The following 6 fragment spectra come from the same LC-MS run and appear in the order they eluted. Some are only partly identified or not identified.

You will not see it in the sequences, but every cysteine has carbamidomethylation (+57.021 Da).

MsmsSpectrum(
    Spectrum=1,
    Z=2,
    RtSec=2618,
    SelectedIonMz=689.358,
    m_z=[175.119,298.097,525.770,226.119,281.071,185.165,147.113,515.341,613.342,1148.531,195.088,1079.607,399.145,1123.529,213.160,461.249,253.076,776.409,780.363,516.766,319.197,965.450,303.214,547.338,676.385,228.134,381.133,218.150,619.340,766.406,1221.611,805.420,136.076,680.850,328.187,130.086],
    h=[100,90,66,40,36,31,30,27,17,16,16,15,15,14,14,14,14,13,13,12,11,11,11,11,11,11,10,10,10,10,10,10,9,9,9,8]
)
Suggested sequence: CHTVIFATGATAK selected as M+1, probability 0.99
Share of listed intensity explained: 28%
Bonds covered: 7 of 12
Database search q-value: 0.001
Protein's organism: Cajanus cajan
Peak labels: y1 (147.113); y2 (218.150); y3 (319.197); y7 (619.340); y8 (766.406); y11 (1079.607); b2 (298.097); b3 (399.145); y1-NH3 (130.086); b3-H2O (381.133)

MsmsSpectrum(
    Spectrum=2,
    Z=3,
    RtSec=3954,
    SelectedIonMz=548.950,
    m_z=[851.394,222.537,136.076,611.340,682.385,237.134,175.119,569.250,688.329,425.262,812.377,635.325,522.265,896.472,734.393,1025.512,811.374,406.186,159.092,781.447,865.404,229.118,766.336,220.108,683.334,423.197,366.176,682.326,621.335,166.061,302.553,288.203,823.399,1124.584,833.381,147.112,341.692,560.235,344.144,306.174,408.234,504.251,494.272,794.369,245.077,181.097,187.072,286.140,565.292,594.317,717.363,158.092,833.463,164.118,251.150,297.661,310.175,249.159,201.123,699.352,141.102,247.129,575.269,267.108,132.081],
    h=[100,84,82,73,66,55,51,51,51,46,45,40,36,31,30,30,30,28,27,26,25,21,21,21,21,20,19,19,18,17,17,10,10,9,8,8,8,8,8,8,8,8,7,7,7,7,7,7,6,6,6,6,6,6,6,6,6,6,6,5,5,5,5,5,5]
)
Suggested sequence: NQLHAAVVELYCAR selected as M+1, probability 0.99
Share of listed intensity explained: 27%
Bonds covered: 7 of 13
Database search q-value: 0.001
Protein's organism: Cajanus cajan
Peak labels: y1 (175.119); y3 (406.186); y4 (569.250); y6 (811.374); b4^2+ (247.129); b6 (635.325); b7 (734.393); b8 (833.463); y1-NH3 (158.092); b7-NH3 (717.363); immonium Y (136.076); y6 13C (812.377)

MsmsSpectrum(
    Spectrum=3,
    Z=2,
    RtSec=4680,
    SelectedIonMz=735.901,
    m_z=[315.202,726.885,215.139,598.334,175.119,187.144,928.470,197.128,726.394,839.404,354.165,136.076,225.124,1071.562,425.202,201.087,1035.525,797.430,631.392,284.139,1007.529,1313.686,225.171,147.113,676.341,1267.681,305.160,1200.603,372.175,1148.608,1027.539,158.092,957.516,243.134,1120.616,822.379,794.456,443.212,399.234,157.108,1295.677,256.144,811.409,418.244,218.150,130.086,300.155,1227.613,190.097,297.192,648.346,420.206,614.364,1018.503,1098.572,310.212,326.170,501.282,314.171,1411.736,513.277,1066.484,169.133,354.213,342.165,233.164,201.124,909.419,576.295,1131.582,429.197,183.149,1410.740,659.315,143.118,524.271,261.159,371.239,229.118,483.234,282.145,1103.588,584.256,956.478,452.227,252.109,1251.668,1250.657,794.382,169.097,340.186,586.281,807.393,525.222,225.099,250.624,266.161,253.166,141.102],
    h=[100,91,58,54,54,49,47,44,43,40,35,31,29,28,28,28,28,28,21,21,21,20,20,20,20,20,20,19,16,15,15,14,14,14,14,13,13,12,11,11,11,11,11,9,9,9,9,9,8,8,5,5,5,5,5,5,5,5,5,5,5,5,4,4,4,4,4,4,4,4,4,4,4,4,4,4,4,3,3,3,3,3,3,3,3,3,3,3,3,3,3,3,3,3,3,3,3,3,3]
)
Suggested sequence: RLENYYPVLFR selected as M+1, probability 0.99
Share of listed intensity explained: 44%
Bonds covered: 9 of 10
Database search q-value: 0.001
Protein's organism: Cajanus cajan
Peak labels: y1 (175.119); y5 (631.392); y6 (794.456); y7 (957.516); y8 (1071.562); y9 (1200.603); y10 (1313.686); b3 (399.234); b4 (513.277); b5 (676.341); b6 (839.404); b6^2+ (420.206); b8 (1035.525); b9 (1148.608); b10 (1295.677); b10^2+ (648.346); y1-H2O (157.108); y1-NH3 (158.092); y2-NH3 (305.160); y3-NH3 (418.244); y5-NH3 (614.364); b2-NH3 (253.166); b5-NH3 (659.315); b6-NH3 (822.379); b8-NH3 (1018.503); b9-NH3 (1131.582); a3 (371.239); a6 (811.409); a8 (1007.529); a9 (1120.616); a10 (1267.681); precursor-H2O^2+ (726.394); precursor-NH3^2+ (726.885); PVL internal (310.212); immonium Y (136.076)

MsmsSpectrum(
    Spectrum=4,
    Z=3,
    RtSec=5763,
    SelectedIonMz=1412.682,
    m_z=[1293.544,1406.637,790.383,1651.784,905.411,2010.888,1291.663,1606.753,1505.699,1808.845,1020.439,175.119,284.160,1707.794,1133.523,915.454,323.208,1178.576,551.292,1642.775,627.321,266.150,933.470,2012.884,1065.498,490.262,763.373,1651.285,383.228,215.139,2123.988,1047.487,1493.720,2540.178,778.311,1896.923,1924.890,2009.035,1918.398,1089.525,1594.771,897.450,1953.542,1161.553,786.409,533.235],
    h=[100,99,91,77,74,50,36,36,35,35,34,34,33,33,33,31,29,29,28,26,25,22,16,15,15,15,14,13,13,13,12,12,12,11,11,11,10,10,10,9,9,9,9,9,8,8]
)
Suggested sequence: LTSVFGGAAEPPKGGNPDSNTLISDTTTVICLDDYHSLDR selected as M+2, probability 0.85
Share of listed intensity explained: 75%
Bonds covered: 17 of 39
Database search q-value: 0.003
Protein's organism: Cajanus cajan
Peak labels: y1 (175.119); y4 (490.262); y5 (627.321); y6 (790.383); y7 (905.411); y8 (1020.439); y9 (1133.523); y10 (1293.544); y11 (1406.637); y12 (1505.699); y13 (1606.753); y14 (1707.794); y15 (1808.845); y18 (2123.988); y30^2+ (1651.285); b2 (215.139); b10 (933.470); b20 (1896.923); y30-NH3^2+ (1642.775); b3-H2O (284.160); b4-H2O (383.228); b9-H2O (786.409); b10-H2O (915.454); PPK internal (323.208); PPKGGN internal (551.292); y30^2+ 13C (1651.784)

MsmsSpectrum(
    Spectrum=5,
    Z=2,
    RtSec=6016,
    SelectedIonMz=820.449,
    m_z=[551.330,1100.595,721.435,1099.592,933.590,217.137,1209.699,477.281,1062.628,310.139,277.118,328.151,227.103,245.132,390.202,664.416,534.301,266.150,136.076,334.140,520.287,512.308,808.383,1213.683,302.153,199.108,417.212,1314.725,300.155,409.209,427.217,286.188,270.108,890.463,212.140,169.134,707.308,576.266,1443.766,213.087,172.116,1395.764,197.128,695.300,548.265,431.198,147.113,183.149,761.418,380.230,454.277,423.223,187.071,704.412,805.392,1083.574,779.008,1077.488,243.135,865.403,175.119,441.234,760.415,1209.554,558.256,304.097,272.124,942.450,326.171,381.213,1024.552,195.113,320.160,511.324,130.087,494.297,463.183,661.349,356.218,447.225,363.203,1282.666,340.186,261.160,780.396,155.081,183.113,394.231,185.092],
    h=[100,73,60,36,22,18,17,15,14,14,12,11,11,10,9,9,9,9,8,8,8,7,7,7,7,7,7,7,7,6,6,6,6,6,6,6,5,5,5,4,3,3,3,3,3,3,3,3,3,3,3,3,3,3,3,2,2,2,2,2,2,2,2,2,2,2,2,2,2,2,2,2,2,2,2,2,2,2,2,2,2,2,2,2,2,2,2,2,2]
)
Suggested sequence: MLGEFELVGIPPAPR(+14.02), probability 0.70
Peak labels: y2 (286.188); y4 (454.277); y5 (551.330); y6 (664.416); y7 (721.435); y9 (933.590); y10 (1062.628); y11 (1209.699); y13 (1395.764); b2 (245.132); b3 (302.153); b4 (431.198); b6 (707.308); y5-NH3 (534.301); y7-NH3 (704.412); a2 (217.137); GE internal (187.071); PP internal (195.113); EL internal (243.135); PPA internal (266.150); EF internal (277.118); LGE internal (300.155); GEF internal (334.140); PPAP internal (363.203); FEL internal (390.202); LGEF internal (447.225); GEFE internal (463.183)

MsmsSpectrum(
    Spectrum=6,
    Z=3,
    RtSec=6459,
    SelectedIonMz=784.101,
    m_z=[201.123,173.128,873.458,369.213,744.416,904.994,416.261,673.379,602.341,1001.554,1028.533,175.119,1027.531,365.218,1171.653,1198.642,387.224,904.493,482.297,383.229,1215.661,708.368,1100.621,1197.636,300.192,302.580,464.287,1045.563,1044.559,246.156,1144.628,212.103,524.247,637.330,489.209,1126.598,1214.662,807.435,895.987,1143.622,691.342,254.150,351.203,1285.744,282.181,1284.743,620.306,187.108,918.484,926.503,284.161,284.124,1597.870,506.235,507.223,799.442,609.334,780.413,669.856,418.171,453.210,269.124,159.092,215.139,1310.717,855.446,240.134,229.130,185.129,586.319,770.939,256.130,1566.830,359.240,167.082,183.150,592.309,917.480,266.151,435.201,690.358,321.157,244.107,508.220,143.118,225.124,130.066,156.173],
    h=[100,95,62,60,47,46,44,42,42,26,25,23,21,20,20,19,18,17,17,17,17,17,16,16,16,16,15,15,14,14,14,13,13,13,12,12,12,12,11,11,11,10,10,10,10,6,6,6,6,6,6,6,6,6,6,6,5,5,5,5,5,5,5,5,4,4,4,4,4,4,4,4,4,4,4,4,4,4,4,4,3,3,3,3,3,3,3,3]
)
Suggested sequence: none found

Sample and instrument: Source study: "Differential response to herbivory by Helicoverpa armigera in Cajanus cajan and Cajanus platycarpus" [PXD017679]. This one is from Cajanus cajan. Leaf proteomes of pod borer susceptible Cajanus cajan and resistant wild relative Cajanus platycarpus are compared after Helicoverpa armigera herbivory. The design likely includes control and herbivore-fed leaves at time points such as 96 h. Conditions of this sample: material: leaf. Enzyme used for proteolysis: trypsin. The data come from Q Exactive HF.